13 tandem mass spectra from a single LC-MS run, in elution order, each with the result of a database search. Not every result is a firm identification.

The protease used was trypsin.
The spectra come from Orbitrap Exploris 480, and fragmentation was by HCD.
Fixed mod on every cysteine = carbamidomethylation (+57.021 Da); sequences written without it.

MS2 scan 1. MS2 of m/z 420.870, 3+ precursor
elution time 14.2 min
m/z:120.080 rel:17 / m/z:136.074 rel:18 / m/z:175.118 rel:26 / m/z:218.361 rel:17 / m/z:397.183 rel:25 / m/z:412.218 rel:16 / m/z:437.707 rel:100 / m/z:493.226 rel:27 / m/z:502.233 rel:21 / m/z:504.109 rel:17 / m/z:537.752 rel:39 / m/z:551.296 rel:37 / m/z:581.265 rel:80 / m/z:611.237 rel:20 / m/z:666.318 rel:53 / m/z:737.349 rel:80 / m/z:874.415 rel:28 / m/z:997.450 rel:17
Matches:
1. VSAEHADTFQR (prob. 99%)
Explained intensity: 84%
Fragment assignments:
175.118	y1
551.296	y4
666.318	y5
737.349	y6
874.415	y7
437.707	y7++
502.233	y8++
537.752	y9++
581.265	y10++
493.226	y8-H2O++
397.183	b8-H2O++
120.080	Imm-F

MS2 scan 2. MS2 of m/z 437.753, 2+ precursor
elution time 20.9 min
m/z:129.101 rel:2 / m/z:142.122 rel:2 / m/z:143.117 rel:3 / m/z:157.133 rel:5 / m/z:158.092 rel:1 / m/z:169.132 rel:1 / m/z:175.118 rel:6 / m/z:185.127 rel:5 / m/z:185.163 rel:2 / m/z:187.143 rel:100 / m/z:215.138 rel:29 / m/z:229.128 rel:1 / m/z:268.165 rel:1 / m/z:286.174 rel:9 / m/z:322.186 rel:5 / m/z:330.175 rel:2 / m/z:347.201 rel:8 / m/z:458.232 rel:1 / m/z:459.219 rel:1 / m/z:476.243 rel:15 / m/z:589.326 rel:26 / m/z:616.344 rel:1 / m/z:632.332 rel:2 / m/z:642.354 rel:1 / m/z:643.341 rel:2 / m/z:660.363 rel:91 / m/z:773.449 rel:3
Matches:
1. TIALETAR (prob. 99%)
Explained intensity: 95%
Fragment assignments:
175.118	y1
347.201	y3
476.243	y4
589.326	y5
660.363	y6
773.449	y7
215.138	b2
286.174	b3
158.092	y1-NH3
229.128	y2-NH3
330.175	y3-NH3
458.232	y4-H2O
459.219	y4-NH3
642.354	y6-H2O
643.341	y6-NH3
268.165	b3-H2O
187.143	a2
157.133	internal IA-CO
185.127	internal IA

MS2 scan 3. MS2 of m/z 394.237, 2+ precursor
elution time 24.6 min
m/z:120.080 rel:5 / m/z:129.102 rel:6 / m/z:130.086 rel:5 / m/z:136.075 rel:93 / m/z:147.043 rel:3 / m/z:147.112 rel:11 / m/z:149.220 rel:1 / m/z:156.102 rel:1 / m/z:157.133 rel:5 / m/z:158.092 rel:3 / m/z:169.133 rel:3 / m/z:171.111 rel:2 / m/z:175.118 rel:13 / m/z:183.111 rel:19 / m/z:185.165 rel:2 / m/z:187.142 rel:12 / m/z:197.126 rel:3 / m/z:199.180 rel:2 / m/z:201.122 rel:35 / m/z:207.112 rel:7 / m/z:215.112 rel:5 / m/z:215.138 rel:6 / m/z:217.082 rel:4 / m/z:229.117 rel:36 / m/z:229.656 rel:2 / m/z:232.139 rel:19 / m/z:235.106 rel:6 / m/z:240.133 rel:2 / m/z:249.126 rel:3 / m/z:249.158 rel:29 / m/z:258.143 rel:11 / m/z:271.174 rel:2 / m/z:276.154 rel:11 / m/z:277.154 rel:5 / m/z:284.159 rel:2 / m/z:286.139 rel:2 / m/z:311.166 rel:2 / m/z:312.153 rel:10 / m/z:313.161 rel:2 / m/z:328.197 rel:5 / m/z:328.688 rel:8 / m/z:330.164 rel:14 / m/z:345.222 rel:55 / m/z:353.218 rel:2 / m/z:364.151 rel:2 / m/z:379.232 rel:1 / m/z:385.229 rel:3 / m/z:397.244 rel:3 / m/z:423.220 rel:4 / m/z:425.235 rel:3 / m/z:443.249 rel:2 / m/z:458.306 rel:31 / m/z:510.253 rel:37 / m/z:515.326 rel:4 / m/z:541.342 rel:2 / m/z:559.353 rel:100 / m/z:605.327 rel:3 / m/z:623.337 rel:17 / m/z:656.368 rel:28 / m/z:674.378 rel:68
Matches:
1. LDTLIGR (prob. 80%)
2. LDTLLGR (prob. 5%)
3. IDTILGR (prob. 5%)
4. IDTLLGR (prob. 5%)
I/L variants: identical fragment masses.
Fragment assignments, assuming the first:
175.118	y1
232.139	y2
345.222	y3
458.306	y4
229.656	y4++
559.353	y5
674.378	y6
229.117	b2
330.164	b3
443.249	b4
158.092	y1-NH3
215.112	y2-NH3
328.197	y3-NH3
541.342	y5-H2O
271.174	y5-H2O++
656.368	y6-H2O
328.688	y6-H2O++
312.153	b3-H2O
425.235	b4-H2O
201.122	a2
385.229	parent-H2O++
171.111	internal IG
187.142	internal TL-CO
197.126	internal TL-H2O
215.138	internal TL
217.082	internal DT

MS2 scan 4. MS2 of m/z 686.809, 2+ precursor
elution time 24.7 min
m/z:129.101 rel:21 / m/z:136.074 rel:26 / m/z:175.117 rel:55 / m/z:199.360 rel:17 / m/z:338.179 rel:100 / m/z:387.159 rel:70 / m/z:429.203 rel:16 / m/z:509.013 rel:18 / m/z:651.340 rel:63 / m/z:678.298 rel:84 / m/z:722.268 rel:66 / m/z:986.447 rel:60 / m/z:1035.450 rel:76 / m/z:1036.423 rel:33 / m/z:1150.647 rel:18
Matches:
1. RDDGYDIAEYR (prob. 90%)
Explained intensity: 61%
Fragment assignments:
175.117	y1
338.179	y2
651.340	y5
986.447	y8
387.159	b3
722.268	b6
136.074	Imm-Y

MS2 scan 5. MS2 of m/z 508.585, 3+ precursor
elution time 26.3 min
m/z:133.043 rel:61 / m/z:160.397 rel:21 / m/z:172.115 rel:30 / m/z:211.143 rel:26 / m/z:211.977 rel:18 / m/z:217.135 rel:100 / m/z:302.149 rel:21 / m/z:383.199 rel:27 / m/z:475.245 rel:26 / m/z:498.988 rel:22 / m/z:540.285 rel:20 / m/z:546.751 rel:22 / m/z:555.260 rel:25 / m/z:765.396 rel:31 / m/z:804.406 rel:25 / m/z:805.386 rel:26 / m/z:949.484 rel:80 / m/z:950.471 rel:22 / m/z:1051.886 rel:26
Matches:
1. MLGLCPSPQHVER (prob. 90%)
Explained intensity: 66%
Fragment assignments:
540.285	y4
765.396	y6
383.199	y6++
949.484	y8
475.245	y8++
555.260	y9++
302.149	b3
546.751	y9-NH3++
217.135	a2
133.043	Imm-C(cam)

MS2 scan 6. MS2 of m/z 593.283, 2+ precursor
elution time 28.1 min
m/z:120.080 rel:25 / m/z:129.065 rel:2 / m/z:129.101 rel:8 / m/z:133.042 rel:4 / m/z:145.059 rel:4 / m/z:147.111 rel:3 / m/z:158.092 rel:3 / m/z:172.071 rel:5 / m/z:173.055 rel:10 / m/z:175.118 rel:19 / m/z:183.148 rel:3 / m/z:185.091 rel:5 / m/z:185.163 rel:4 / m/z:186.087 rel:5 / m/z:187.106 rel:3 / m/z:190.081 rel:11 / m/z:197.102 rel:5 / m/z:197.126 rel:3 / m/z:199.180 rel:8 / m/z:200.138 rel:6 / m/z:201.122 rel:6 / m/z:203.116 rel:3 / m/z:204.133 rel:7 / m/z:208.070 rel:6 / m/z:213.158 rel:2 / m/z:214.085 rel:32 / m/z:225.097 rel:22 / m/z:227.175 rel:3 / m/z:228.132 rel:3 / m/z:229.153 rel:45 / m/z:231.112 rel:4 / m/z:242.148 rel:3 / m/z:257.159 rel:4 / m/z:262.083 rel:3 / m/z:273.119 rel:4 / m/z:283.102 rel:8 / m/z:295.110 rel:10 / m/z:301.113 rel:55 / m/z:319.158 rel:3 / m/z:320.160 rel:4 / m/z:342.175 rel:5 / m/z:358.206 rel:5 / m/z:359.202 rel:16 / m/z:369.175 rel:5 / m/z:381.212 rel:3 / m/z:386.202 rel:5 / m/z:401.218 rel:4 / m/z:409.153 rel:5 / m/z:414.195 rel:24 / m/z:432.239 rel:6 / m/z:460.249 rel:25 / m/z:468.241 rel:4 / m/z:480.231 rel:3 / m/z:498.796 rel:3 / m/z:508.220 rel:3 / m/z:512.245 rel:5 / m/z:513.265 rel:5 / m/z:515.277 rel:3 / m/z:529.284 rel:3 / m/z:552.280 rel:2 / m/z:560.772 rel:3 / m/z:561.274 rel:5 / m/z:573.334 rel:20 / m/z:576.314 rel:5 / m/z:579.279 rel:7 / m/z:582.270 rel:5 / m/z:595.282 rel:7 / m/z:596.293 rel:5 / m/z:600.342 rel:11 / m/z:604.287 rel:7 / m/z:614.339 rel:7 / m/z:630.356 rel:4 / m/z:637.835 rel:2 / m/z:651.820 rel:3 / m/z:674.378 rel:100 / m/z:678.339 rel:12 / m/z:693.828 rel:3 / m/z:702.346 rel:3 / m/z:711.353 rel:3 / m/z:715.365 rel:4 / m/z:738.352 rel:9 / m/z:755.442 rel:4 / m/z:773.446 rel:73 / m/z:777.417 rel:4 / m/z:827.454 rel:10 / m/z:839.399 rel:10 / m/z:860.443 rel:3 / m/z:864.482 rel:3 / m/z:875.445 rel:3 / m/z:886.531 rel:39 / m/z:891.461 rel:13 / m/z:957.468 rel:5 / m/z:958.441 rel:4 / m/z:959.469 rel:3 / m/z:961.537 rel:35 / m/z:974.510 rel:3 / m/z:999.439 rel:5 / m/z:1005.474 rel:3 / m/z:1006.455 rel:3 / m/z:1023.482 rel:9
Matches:
1. FM[Oxidation]NVVM[Oxidation]LDGK (prob. 90%)
Explained intensity: 14%
Fragment assignments:
147.111	y1
204.133	y2
319.158	y3
432.239	y4
579.279	y5
678.339	y6
777.417	y7
891.461	y8
295.110	b2
409.153	b3
508.220	b4
129.101	y1-H2O
187.106	y2-NH3
515.277	y5-CH4SO
561.274	y5-H2O
827.454	y8-CH4SO
231.112	b2-CH4SO
120.080	Imm-F
Probably mixed in: STCTGVEMFR, charge 2, m/z 594.26; its peaks: y1 175.118, y4 582.270, y6 738.352, y7 839.399, y8 999.439

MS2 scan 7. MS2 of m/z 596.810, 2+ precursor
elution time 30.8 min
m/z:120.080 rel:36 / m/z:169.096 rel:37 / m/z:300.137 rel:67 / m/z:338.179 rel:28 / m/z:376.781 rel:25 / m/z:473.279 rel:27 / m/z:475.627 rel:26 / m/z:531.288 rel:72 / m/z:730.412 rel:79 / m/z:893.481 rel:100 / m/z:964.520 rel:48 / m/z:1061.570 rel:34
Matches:
1. MPAYGSIVAAGR (prob. 90%)
Explained intensity: 80%
Fragment assignments:
473.279	y5
730.412	y8
893.481	y9
964.520	y10
1061.570	y11
531.288	y11++
300.137	b3
169.096	internal PA

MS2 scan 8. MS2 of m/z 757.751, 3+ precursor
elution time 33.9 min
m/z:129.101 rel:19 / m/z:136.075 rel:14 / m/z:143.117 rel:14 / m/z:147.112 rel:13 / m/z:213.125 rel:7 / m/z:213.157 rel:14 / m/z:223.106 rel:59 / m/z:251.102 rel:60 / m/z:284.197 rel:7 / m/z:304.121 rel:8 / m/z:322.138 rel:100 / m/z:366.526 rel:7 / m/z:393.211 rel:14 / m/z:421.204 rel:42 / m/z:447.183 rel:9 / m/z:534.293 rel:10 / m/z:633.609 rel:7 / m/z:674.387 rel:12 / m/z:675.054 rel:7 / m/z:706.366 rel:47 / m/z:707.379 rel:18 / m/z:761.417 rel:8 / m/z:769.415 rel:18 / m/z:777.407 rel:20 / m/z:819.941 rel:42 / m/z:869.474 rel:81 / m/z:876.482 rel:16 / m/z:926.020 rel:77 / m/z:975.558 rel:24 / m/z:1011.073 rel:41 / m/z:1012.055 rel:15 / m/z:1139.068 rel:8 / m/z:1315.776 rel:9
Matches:
1. SYAVIVTGGKQYKVAPGEYLK (prob. 99%)
Explained intensity: 87%
Fragment assignments:
147.112	y1
706.366	y6
777.407	y7
876.482	y8
769.415	y14++
819.941	y15++
869.474	y16++
926.020	y17++
975.558	y18++
1011.073	y19++
674.387	y19+++
251.102	b2
322.138	b3
421.204	b4
534.293	b5
129.101	y1-H2O
223.106	a2
393.211	a4
213.157	internal VI
284.197	internal AVI
447.183	internal PGEY
136.075	Imm-Y

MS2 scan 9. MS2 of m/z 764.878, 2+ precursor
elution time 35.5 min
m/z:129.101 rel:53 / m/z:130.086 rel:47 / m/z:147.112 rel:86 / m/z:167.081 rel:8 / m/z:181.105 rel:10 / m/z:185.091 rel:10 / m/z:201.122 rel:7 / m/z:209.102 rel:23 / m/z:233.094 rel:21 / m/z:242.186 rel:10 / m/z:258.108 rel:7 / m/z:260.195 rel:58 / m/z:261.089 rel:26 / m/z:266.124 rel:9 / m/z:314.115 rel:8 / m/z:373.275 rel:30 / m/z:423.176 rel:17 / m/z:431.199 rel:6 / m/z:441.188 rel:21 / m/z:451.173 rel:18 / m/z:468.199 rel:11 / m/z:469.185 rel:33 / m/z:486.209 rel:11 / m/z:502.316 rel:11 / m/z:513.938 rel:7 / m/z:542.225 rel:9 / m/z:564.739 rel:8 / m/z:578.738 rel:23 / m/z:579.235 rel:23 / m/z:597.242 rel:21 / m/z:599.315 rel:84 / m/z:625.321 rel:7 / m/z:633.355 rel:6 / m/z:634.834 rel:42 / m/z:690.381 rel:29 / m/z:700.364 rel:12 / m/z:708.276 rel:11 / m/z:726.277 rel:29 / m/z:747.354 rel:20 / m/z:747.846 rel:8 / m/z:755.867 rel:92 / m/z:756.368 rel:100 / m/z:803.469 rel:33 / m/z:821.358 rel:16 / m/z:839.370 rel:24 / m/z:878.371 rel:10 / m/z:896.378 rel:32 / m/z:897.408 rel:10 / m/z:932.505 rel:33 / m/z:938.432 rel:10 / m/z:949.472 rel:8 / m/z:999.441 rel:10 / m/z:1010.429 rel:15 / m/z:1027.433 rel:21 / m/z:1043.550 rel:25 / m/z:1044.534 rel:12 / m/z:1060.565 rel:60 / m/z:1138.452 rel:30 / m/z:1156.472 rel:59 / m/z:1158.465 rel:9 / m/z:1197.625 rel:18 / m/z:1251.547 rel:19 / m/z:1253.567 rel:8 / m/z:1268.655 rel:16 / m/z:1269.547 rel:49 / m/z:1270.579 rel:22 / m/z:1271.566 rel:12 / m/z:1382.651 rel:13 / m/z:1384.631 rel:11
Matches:
1. EMAHQELGMELLK (prob. 99%)
Explained intensity: 85%
Fragment assignments:
147.112	y1
260.195	y2
373.275	y3
502.316	y4
633.355	y5
690.381	y6
803.469	y7
932.505	y8
1060.565	y9
1197.625	y10
599.315	y10++
1268.655	y11
634.834	y11++
261.089	b2
469.185	b4
597.242	b5
726.277	b6
839.370	b7
896.378	b8
1027.433	b9
1156.472	b10
578.738	b10++
1269.547	b11
1382.651	b12
129.101	y1-H2O
130.086	y1-NH3
242.186	y2-H2O
1043.550	y9-NH3
314.115	b3-H2O
451.173	b4-H2O
579.235	b5-H2O
708.276	b6-H2O
821.358	b7-H2O
878.371	b8-H2O
1138.452	b10-H2O
1251.547	b11-H2O
233.094	a2
441.188	a4
755.867	parent-H2O++
756.368	parent-NH3++
181.105	internal AH-CO
209.102	internal AH
258.108	internal QE
266.124	internal HQ
468.199	internal MAHQ

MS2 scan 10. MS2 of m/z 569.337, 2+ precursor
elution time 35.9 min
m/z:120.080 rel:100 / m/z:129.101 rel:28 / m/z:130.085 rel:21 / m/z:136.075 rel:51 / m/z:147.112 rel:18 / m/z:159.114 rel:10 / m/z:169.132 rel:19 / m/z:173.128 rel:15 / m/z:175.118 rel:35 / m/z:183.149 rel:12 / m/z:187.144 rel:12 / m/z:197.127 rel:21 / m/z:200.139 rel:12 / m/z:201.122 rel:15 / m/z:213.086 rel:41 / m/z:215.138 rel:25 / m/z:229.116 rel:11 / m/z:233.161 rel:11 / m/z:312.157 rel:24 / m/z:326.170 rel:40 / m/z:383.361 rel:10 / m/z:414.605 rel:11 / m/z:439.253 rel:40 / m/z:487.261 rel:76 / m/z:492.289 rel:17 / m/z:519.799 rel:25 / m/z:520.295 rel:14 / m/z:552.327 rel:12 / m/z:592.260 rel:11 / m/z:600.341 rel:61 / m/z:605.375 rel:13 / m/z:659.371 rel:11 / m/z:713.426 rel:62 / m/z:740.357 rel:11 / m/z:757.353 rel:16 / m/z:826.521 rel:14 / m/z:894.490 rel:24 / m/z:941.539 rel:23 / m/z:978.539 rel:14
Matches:
1. VPDILIGTPGR (prob. 99%)
Explained intensity: 45%
Fragment assignments:
175.118	y1
487.261	y5
600.341	y6
713.426	y7
826.521	y8
941.539	y9
519.799	y10++
197.127	b2
312.157	b3
169.132	a2
326.170	internal PDI
439.253	internal PDIL

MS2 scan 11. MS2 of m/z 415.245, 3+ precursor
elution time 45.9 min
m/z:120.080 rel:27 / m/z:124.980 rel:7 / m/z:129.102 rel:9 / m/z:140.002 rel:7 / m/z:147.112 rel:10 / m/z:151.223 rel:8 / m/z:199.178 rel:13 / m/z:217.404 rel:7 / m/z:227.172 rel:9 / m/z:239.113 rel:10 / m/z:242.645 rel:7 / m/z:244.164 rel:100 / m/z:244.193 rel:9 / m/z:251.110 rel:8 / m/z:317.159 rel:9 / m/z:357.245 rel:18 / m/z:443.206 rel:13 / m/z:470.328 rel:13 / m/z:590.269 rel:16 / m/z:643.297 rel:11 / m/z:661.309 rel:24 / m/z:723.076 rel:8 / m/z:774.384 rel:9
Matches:
1. THGFFALIIPK (prob. 99%)
Explained intensity: 80%
Fragment assignments:
147.112	y1
244.164	y2
357.245	y3
470.328	y4
239.113	b2
443.206	b4
590.269	b5
661.309	b6
774.384	b7
129.102	y1-H2O
643.297	b6-H2O
199.178	internal LI-CO
227.172	internal LI
120.080	Imm-F

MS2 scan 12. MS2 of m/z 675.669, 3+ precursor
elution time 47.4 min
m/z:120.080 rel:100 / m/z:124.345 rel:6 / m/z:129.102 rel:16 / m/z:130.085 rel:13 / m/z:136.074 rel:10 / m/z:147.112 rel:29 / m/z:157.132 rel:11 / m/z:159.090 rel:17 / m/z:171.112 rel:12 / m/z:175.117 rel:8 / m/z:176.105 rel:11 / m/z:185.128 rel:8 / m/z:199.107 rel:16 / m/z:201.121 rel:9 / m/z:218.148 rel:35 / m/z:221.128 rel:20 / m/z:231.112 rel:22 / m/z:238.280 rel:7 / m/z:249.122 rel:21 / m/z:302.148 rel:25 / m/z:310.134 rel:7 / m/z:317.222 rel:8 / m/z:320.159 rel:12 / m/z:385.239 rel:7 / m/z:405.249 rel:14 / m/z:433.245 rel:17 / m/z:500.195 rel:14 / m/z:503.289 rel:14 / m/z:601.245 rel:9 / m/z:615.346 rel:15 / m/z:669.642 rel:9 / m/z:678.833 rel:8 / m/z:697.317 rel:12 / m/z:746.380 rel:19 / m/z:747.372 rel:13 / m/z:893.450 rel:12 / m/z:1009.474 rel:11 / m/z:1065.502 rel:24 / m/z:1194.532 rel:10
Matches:
1. FTAIVTPTEGDFDQWVAK (prob. 99%)
Explained intensity: 81%
Fragment assignments:
147.112	y1
218.148	y2
317.222	y3
503.289	y4
746.380	y6
893.450	y7
1065.502	y9
1194.532	y10
249.122	b2
320.159	b3
433.245	b4
129.102	y1-H2O
130.085	y1-NH3
201.121	y2-NH3
231.112	b2-H2O
302.148	b3-H2O
615.346	b6-H2O
221.128	a2
405.249	a4
157.132	internal AI-CO
171.112	internal VA
185.128	internal AI
199.107	internal TP
500.195	internal PTEGD
120.080	Imm-F
159.090	Imm-W

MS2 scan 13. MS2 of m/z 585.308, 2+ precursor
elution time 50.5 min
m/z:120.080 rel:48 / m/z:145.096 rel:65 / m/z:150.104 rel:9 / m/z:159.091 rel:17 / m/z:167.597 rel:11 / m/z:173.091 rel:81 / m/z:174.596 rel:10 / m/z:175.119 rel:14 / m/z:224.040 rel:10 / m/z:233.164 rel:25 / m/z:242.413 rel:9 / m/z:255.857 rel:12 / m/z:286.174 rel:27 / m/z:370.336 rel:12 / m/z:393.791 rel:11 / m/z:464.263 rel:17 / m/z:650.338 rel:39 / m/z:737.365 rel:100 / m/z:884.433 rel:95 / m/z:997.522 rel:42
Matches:
1. TALFSWAFAR (prob. 99%)
Explained intensity: 83%
Fragment assignments:
175.119	y1
464.263	y4
650.338	y5
737.365	y6
884.433	y7
997.522	y8
173.091	b2
286.174	b3
145.096	a2
120.080	Imm-F
159.091	Imm-W